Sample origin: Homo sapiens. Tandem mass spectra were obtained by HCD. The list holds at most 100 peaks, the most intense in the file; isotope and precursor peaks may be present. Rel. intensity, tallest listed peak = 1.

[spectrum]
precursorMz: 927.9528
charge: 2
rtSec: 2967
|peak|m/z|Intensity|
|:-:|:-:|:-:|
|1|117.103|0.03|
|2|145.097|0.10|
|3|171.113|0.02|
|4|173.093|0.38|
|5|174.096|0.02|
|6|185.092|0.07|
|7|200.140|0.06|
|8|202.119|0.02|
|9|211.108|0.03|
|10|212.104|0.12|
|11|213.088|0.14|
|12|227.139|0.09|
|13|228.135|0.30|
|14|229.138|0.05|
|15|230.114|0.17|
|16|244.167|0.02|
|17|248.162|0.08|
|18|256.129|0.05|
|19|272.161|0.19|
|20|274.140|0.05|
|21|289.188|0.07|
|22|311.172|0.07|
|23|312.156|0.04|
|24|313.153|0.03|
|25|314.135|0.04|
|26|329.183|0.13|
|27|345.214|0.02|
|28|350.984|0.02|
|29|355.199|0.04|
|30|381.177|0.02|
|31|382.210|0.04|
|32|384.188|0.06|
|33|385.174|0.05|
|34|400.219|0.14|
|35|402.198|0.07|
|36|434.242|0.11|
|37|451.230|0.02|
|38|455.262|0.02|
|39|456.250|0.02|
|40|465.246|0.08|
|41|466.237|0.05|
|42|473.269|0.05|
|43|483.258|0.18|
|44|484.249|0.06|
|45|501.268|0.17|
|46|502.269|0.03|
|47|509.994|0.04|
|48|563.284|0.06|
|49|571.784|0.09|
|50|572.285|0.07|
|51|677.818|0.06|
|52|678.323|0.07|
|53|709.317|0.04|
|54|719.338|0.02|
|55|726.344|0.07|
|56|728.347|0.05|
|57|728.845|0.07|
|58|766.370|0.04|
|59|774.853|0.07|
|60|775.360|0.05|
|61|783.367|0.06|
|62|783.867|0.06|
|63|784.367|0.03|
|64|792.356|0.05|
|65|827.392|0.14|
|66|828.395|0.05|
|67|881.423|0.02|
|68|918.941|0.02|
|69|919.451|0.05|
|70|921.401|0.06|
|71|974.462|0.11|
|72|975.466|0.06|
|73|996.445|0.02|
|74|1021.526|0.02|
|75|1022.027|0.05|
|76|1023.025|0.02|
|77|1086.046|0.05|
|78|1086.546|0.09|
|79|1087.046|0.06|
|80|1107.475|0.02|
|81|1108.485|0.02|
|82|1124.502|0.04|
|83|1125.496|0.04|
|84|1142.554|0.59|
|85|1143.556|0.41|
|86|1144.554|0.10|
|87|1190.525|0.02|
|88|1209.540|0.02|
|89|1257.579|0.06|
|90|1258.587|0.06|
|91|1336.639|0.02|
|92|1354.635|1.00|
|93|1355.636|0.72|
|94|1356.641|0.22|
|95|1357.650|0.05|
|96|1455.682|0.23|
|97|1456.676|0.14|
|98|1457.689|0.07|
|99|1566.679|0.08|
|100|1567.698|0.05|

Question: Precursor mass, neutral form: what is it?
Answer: Take the m/z, subtract 1.00728, multiply what remains by 2, and you get 1853.891 Da.

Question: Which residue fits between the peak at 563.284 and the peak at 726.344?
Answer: The gap equals 163.060 and corresponds to tyrosine (Y), which has a residue mass of 163.063.

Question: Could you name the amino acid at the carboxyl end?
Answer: Lysine (K).

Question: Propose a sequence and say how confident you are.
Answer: TAVQTPDPAFTYEWTK (99%)

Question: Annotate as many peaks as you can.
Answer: 1354.635 = y11 | 1355.636 = y11 M+1 | 1142.554 = y9 | 1143.556 = y9 M+1 | 173.093 = b2 | 228.135 = int VQ | 1455.682 = y12 | 1356.641 = y11 M+2 | 272.161 = b3 | 483.258 = b5-H2O | 230.114 = int QT | 501.268 = b5 | 213.088 = int PD | 400.219 = b4 | 1456.676 = y12 M+1 | 827.392 = y6 | 329.183 = int VQT | 212.104 = int QT-H2O | 974.462 = y7 | 434.242 = y3 | 1144.554 = y9 M+2 | 145.097 = a2 | 571.784 = y9(2+) | 248.162 = y2 | 185.092 = int PD-CO | 311.172 = int VQT-H2O | 678.323 = y11(2+) M+1 | 728.845 = y12(2+) M+1 | 1457.689 = y12 M+2 | 726.344 = y5 | 572.285 = y9(2+) M+1 | 563.284 = y4 | 783.867 = y13-H2O(2+) M+1 | 1257.579 = y10 | 783.367 = y13-H2O(2+) | 677.818 = y11(2+) | 1258.587 = y10 M+1 | 200.140 = int VQ-CO | 975.466 = y7 M+1 | 828.395 = y6 M+1 | 1357.650 = y11 M+3 | 728.347 = y12(2+) | 229.138 = int VQ M+1 | 382.210 = b4-H2O | 314.135 = int TPD | 709.317 = y5-NH3 | 502.269 = b5 M+1 | 784.367 = y13-H2O(2+) M+2 | 171.113 = int AV | 381.177 = int PDPA | 174.096 = b2 M+1 | 918.941 = prec-H2O(2+) | 202.119 = int QT-CO | 244.167 = a3 | 719.338 = y12-H2O(2+)

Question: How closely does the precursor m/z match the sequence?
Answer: Theory gives m/z 927.9491; the error is then +4.0 ppm.